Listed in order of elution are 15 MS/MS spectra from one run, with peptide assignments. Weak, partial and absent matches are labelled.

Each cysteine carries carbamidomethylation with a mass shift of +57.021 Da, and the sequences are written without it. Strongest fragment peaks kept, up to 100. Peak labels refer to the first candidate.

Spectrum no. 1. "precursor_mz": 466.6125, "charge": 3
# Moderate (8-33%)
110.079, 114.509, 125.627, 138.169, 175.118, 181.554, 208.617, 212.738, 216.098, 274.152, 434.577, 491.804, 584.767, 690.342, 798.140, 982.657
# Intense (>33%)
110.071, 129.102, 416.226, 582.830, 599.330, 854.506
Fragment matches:
175.118 → y1
416.226 → y4
208.617 → y4^2
854.506 → b7
491.804 → b8^2
Peptide: KIRLVEDKPGSR
Assignment confidence: 0.90

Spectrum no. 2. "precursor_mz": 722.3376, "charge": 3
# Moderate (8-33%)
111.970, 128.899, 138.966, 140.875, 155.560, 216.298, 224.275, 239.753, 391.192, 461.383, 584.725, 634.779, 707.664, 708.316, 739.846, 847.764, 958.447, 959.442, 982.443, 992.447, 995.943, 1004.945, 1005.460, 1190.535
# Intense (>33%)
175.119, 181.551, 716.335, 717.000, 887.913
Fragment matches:
175.119 → y1
391.192 → y3
739.846 → y13^2
1004.945 → y17^2
958.447 → b8
887.913 → b15^2
995.943 → b17^2
992.447 → y8-NH3
1190.535 → y10-NH3
716.335 → prec-H2O^3
959.442 → b8 13C
Peptide: RSQWESPSPTPSYRDSER
Assignment confidence: 0.90

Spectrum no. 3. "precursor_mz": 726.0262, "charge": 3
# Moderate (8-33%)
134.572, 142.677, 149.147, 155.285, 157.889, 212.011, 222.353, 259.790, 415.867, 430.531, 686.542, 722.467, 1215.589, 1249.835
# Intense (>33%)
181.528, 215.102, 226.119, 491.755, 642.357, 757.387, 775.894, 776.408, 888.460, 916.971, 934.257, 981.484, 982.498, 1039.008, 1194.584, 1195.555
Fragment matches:
642.357 → y6
757.387 → y7
982.498 → y9
491.755 → y9^2
775.894 → y14^2
888.460 → y16^2
916.971 → y17^2
981.484 → y18^2
1039.008 → y19^2
215.102 → b2
1194.584 → b11
226.119 → internal PQ
Peptide: VDEGPQPRSVEPQDAGPLER
Assignment confidence: 0.90

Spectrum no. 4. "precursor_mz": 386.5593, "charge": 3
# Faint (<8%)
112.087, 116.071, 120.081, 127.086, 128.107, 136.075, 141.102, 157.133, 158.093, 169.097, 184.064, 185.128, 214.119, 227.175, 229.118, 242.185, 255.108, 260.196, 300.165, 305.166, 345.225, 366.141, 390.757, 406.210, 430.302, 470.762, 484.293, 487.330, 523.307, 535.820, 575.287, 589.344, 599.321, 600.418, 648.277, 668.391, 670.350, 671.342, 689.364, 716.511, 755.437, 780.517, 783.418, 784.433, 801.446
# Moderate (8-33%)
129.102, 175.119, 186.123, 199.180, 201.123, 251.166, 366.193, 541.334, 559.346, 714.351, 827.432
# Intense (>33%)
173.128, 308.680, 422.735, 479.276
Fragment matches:
175.119 → y1
345.225 → y3
251.166 → y4^2
308.680 → y5^2
366.193 → y6^2
422.735 → y7^2
479.276 → y8^2
535.820 → y9^2
201.123 → b2
158.093 → y1-NH3
599.321 → y5-NH3
300.165 → y5-NH3^2
714.351 → y6-NH3
827.432 → y7-NH3
470.762 → y8-NH3^2
173.128 → a2
199.180 → internal LI-CO
227.175 → internal LI
229.118 → internal LD
112.087 → immonium R-NH3
Peptide: SLILDDRGLR
Assignment confidence: 0.99

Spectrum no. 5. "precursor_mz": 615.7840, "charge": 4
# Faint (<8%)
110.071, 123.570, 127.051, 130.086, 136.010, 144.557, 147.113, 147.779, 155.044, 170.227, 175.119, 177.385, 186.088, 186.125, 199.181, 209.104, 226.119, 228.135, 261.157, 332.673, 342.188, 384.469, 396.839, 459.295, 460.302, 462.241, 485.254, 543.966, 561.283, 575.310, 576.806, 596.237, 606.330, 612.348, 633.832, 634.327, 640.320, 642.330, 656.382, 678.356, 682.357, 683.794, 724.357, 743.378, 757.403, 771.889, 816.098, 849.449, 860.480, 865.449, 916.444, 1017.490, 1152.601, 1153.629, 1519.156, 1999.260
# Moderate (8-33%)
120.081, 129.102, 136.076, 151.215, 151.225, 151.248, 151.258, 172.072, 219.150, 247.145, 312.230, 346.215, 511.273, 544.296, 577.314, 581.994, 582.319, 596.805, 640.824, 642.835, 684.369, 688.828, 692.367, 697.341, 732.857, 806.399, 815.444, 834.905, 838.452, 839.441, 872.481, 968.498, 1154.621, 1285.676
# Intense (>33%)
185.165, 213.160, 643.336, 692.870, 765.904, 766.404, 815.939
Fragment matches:
175.119 → y1
561.283 → y8^2
596.805 → y9^2
640.320 → y10^2
697.341 → y11^2
732.857 → y12^2
806.399 → y13^2
834.905 → y14^2
916.444 → y15^2
172.072 → b2
688.828 → y11-NH3^2
724.357 → y12-NH3^2
155.044 → b2-NH3
120.081 → immonium F
136.076 → immonium Y
Peptide: GNAGQSNYGFANSAMERICEKR
Assignment confidence: 0.90

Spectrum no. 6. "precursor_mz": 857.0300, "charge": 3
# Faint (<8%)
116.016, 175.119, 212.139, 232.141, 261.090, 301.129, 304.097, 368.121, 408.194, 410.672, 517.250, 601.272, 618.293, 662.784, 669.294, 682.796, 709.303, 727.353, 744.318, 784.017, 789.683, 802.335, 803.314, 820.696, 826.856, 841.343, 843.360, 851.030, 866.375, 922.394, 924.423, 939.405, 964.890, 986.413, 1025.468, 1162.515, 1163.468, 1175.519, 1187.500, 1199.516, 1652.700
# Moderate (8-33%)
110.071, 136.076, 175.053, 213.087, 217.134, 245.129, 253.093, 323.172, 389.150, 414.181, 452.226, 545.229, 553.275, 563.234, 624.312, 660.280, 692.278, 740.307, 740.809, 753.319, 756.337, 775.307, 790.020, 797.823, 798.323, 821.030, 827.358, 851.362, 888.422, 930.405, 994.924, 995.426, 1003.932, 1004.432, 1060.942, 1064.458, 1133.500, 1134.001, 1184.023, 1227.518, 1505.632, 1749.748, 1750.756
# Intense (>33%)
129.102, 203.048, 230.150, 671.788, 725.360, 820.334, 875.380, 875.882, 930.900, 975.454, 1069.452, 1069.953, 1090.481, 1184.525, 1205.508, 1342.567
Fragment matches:
175.119 → y1
232.141 → y2
452.226 → y4
553.275 → y5
624.312 → y6
725.360 → y7
888.422 → y8
975.454 → y9
1090.481 → y10
1205.508 → y11
1342.567 → y12
671.788 → y12^2
1505.632 → y13
753.319 → y13^2
1652.700 → y14
826.856 → y14^2
1749.748 → y15
875.380 → y15^2
939.405 → y16^2
1003.932 → y17^2
1069.452 → y18^2
1133.500 → y19^2
1184.023 → y20^2
789.683 → y20^3
203.048 → b1
304.097 → b2
563.234 → b4
692.278 → b5
820.334 → b6
410.672 → b6^2
1064.458 → b8
1227.518 → b9
682.796 → b10^2
740.307 → b11^2
797.823 → b12^2
841.343 → b13^2
1187.500 → y11-H2O
662.784 → y12-H2O^2
744.318 → y13-H2O^2
866.375 → y15-H2O^2
930.405 → y16-H2O^2
930.900 → y16-NH3^2
994.924 → y17-H2O^2
995.426 → y17-NH3^2
1060.942 → y18-NH3^2
1175.519 → y20-NH3^2
414.181 → b3-H2O
803.314 → b6-NH3
175.053 → a1
851.030 → prec-H2O^3
851.362 → prec-NH3^3
212.139 → internal TK-H2O
217.134 → internal PF-CO
230.150 → internal TK
245.129 → internal PF
253.093 → internal HD
261.090 → internal ME
301.129 → internal YH
368.121 → internal HDD
389.150 → internal MEQ
408.194 → internal PFY
660.280 → internal PFYHD
775.307 → internal PFYHDD
110.071 → immonium H
136.076 → immonium Y
740.809 → b11^2 13C
790.020 → y20^3 13C
798.323 → b12^2 13C
827.358 → y14^2 13C
875.882 → y15^2 13C
1004.432 → y17^2 13C
1069.953 → y18^2 13C
1134.001 → y19^2 13C
1184.525 → y20^2 13C
1750.756 → y15 13C
Peptide: (ac)-CTKMEQPFYHDDSYTATGYGR
Assignment confidence: 0.99

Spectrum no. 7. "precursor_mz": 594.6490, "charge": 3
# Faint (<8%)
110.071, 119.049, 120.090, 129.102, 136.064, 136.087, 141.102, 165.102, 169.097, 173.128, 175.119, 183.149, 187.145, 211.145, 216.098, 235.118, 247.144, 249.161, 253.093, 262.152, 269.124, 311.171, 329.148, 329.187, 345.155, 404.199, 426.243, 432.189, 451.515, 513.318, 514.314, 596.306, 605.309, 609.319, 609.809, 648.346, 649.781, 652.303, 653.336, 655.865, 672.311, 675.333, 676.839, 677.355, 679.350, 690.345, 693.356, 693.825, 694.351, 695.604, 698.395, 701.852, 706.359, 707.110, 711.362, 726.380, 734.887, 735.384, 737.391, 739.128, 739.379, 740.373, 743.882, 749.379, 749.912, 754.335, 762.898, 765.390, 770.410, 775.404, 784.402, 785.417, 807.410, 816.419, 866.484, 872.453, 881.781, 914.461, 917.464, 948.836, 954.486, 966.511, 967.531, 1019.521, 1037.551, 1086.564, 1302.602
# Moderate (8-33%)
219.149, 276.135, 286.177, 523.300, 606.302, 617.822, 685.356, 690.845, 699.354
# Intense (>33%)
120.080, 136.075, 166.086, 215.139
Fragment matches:
215.139 → y2
286.177 → y3
816.419 → y8
762.898 → y14^2
514.314 → b4
966.511 → b8
617.822 → b11^2
699.354 → b12^2
784.402 → b14^2
609.319 → b11-NH3^2
690.345 → b12-H2O^2
690.845 → b12-NH3^2
740.373 → b13-NH3^2
775.404 → b14-H2O^2
141.102 → internal AP-CO
169.097 → internal AP
269.124 → internal PGN
432.189 → internal PGNY
120.080 → immonium F
136.075 → immonium Y
Peptide: RTQKFGTFPGNYVAPV
Assignment confidence: 0.90

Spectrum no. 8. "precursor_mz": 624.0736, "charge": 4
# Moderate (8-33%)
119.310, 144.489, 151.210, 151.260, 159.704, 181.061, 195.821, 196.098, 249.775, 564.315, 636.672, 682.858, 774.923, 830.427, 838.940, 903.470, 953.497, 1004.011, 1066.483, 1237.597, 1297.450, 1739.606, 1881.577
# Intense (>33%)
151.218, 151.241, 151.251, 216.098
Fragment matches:
564.315 → y4
1066.483 → y8
682.858 → y11^2
774.923 → y13^2
838.940 → y14^2
953.497 → y16^2
1004.011 → y17^2
216.098 → b2
830.427 → y14-NH3^2
Peptide: SQASLTTQQAIGLKHYSDFLER
Assignment confidence: 0.90

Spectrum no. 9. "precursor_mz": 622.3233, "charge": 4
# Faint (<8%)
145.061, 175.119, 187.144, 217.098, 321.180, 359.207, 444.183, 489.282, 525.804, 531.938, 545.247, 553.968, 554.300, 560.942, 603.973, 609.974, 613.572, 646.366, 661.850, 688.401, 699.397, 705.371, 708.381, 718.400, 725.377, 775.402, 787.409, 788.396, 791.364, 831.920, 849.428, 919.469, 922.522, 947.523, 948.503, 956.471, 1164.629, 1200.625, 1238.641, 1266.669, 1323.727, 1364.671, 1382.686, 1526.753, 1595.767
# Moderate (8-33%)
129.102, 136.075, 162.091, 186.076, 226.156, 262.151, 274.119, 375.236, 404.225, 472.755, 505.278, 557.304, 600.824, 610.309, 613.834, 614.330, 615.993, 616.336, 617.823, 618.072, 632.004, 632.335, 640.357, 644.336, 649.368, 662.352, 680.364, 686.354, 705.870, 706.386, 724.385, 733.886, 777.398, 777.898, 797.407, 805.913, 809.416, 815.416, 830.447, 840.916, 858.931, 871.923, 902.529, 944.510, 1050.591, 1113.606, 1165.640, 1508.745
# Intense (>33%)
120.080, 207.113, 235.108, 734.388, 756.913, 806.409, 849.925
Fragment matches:
175.119 → y1
404.225 → y4
646.366 → y6
359.207 → y7^2
919.469 → y9
1200.625 → y12
600.824 → y12^2
644.336 → y13^2
708.381 → y14^2
756.913 → y15^2
830.447 → y16^2
553.968 → y16^3
632.004 → y18^3
686.354 → y19^3
699.397 → y7-H2O
815.416 → y8-NH3
775.402 → b14-H2O^2
617.823 → prec-H2O^4
618.072 → prec-NH3^4
120.080 → immonium F
136.075 → immonium Y
554.300 → y16^3 13C
632.335 → y18^3 13C
Peptide: QSTLYSFFPKSPALSDANKASAR
Assignment confidence: 0.99

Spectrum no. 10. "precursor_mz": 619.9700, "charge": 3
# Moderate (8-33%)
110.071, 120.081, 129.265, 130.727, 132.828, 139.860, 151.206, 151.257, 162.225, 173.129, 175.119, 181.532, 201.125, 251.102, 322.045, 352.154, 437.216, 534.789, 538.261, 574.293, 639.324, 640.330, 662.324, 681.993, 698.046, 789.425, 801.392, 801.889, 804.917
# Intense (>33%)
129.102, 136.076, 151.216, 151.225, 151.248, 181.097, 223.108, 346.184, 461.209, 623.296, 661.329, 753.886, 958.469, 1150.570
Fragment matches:
175.119 → y1
437.216 → y3
623.296 → y4
1150.570 → y10
753.886 → y13^2
251.102 → b2
352.154 → b3
223.108 → a2
120.081 → immonium F
136.076 → immonium Y
Peptide: SYTPMKGGISNVWFDR
Assignment confidence: 0.90

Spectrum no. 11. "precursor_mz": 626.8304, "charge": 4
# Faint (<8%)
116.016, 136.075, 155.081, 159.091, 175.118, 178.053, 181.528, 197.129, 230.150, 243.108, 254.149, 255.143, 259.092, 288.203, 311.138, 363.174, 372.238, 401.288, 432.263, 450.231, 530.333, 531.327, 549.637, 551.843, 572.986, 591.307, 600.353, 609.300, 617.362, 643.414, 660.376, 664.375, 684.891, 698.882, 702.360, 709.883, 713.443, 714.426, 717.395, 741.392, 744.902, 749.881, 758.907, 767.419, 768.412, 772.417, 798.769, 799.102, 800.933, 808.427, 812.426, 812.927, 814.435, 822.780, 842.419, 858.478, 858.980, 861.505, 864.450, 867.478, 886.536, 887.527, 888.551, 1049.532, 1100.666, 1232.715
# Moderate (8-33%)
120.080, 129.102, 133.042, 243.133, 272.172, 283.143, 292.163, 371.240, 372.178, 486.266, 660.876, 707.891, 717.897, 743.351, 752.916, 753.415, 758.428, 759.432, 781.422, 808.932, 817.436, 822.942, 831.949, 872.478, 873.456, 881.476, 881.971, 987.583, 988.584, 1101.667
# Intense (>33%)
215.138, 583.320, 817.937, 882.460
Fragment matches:
175.118 → y1
272.172 → y2
371.240 → y3
486.266 → y4
583.320 → y5
292.163 → y5^2
743.351 → y6
372.178 → y6^2
842.419 → y7
600.353 → b5
713.443 → b6
664.375 → b11^2
707.891 → b12^2
781.422 → b13^2
831.949 → b14^2
881.476 → b15^2
255.143 → y2-NH3
363.174 → y6-H2O^2
698.882 → b12-H2O^2
772.417 → b13-H2O^2
822.942 → b14-H2O^2
872.478 → b15-H2O^2
120.080 → immonium F
133.042 → immonium C(cam)
881.971 → b15^2 13C
Peptide: KMLNLLLERDTSFTVCPDVPR
Assignment confidence: 0.99
Apparently also in the isolation window: LEEANSMLTKDIEILR (3+, m/z 625.67): b2 243.133, y2 288.203, y3 401.288, y4 530.333, y5 643.414, y7 886.536, y8 987.583, y9 1100.666

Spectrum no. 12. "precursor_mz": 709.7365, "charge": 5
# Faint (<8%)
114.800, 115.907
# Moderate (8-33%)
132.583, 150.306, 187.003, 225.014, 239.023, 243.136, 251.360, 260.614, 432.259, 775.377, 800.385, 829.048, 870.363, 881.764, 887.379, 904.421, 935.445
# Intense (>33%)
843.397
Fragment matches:
432.259 → y4
775.377 → y7
904.421 → y8
800.385 → b21^3
843.397 → b22^3
243.136 → internal EI
Peptide: SMSGHPEAAQMVRREFQLDLDEIENDNGTVR
Assignment confidence: 0.60

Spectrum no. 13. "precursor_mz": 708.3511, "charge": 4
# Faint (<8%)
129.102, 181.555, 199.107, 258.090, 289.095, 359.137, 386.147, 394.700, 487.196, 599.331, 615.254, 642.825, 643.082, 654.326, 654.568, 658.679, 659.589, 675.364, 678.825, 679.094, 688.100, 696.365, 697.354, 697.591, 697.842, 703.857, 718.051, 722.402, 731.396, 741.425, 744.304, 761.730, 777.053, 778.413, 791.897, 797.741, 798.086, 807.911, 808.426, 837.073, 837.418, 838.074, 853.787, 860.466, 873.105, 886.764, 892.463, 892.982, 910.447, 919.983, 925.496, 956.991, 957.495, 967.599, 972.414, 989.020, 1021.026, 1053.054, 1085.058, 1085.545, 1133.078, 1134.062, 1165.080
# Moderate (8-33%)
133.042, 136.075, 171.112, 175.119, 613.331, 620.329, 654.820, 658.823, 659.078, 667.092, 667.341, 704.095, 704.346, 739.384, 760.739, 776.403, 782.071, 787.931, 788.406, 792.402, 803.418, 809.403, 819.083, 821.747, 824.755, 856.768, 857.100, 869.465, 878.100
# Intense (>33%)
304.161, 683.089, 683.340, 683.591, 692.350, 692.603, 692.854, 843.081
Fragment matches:
175.119 → y1
304.161 → y2
620.329 → y15^3
658.679 → y16^3
696.365 → y17^3
739.384 → y18^3
782.071 → y19^3
824.755 → y20^3
878.100 → y21^3
658.823 → y21^4
910.447 → y22^3
683.089 → y22^4
199.107 → b2
359.137 → b3
487.196 → b4
615.254 → b5
744.304 → b6
972.414 → b8
843.081 → b21^3
807.911 → y13-NH3^2
171.112 → a2
692.350 → prec-CH4SO^4
703.857 → prec-H2O^4
704.095 → prec-NH3^4
386.147 → internal PCQ
133.042 → immonium C(cam)
659.078 → y21^4 13C
683.340 → y22^4 13C
683.591 → y22^4 13C2
692.603 → prec-CH4SO^4 13C
692.854 → prec-CH4SO^4 13C2
704.346 → prec-NH3^4 13C
Peptide: TPCQQELDQVLERISTM(ox)RLPDER
Assignment confidence: 0.90

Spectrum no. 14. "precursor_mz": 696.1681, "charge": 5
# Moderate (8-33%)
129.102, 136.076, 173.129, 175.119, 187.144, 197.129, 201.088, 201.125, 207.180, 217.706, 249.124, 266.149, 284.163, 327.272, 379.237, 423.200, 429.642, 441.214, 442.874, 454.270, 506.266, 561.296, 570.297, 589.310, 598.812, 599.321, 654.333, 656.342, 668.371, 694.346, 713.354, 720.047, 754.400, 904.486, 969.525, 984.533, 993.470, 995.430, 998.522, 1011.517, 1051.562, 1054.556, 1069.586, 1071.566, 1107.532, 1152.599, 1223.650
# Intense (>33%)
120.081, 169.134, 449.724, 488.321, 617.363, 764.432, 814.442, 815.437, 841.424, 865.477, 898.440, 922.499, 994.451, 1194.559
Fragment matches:
175.119 → y1
488.321 → y4
617.363 → y5
764.432 → y6
865.477 → y7
922.499 → y8
1069.586 → y9
656.342 → b5
713.354 → b6
841.424 → b7
898.440 → b8
449.724 → b8^2
1011.517 → b9
506.266 → b9^2
570.297 → b10^2
598.812 → b11^2
1054.556 → b19^2
904.486 → y8-H2O
1051.562 → y9-H2O
1152.599 → y10-H2O
1223.650 → y11-H2O
441.214 → b8-NH3^2
561.296 → b10-H2O^2
173.129 → internal SL-CO
201.125 → internal SL
249.124 → internal TF
120.081 → immonium F
Peptide: QREELGQGLQGVEQKVQSLQATFGTFESILR
Assignment confidence: 0.99

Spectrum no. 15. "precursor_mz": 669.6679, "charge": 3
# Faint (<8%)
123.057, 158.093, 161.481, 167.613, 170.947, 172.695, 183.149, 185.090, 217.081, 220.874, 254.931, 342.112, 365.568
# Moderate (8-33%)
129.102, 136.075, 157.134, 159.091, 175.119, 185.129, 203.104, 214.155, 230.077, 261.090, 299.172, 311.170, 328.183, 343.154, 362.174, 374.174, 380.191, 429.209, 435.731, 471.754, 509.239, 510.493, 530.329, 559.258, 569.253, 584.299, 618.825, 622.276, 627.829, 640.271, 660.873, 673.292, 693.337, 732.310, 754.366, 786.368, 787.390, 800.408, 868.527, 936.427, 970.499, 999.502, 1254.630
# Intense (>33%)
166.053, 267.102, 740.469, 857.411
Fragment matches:
166.053 → y1
267.102 → y2
380.191 → y3
640.271 → y5
185.129 → b2
857.411 → b8
429.209 → b8^2
970.499 → b9
1254.630 → b12
627.829 → b12^2
203.104 → y2-CH4SO
362.174 → y3-H2O
618.825 → b12-H2O^2
157.134 → a2
299.172 → internal NAI
374.174 → internal IME
Peptide: ALKNNSNDIVNAIMELTM(ox)
Assignment confidence: 0.90

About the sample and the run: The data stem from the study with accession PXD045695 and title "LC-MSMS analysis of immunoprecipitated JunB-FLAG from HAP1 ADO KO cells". Taxonomy: Homo sapiens. Flag-Trap immunoprecipitation of JUNB-FLAG, on-bead reduction (DTT), alkylation (chloroacetamide), overnight Arg-C digestion, C18 desalting; nanoLC (Ultimate 3000, EASY-spray) coupled to Orbitrap Eclipse, label-free DDA. The sample: strain: HAP1; material: cells; genotype: ADO knockout, transfected with JUNB-FLAG plasmid; health: chronic myelogenous leukemia derived cell line; treatment: non-targeting control siRNA; dose: 25 nM siRNA; medium: IMDM; extract: JUNB-FLAG immunoprecipitation (Flag-Trap), Arg-C digest. The mass spectrometer used was Orbitrap Eclipse, with HCD as the fragmentation method.